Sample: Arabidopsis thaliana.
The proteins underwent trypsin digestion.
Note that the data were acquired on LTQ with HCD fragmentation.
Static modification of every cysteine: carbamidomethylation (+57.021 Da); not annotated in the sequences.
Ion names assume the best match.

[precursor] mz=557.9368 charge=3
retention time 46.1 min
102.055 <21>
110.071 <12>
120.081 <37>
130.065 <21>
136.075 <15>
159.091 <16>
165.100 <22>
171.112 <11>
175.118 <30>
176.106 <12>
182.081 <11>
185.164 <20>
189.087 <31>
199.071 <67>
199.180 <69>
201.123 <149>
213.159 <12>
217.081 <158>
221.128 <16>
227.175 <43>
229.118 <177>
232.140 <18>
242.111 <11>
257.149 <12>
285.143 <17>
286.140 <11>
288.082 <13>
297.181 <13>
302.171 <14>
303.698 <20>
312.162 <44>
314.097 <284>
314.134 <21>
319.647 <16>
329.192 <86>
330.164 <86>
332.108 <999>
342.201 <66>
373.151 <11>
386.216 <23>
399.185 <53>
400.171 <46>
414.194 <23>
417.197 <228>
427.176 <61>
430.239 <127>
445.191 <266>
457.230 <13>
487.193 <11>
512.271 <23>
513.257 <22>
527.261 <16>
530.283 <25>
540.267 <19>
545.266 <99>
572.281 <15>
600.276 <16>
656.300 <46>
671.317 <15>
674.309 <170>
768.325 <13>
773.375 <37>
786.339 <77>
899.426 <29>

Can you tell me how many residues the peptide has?
15 residues long.

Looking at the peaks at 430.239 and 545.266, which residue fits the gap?
Gap of 115.027 observed, consistent with residue mass 115.027 for aspartate (D).

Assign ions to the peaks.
{"y1": 175.12, "y2": 232.14, "y3": 329.19, "y3++": 165.10, "y4": 430.24, "y5": 545.27, "y6": 674.31, "y7": 773.38, "b2": 171.11, "b3": 286.14, "b4": 414.19, "b5": 600.28, "b6": 671.32, "b7": 786.34, "b8": 899.43, "y5-H2O": 527.26, "y6-H2O": 656.30, "b7-H2O": 768.33, "a5": 572.28, "int(DTP)": 314.13, "int(LVE)": 342.20, "int(WAD)": 373.15, "int(VEDT)": 445.19, "int(DLVE)": 457.23, "int(GDQW)": 487.19, "immonium E": 102.06, "immonium W": 159.09}

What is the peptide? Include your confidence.
IGDQWADLVEDTPGR
P(correct): 0.99

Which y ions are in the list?
y1, y2, y3, y4, y5, y6 and y7.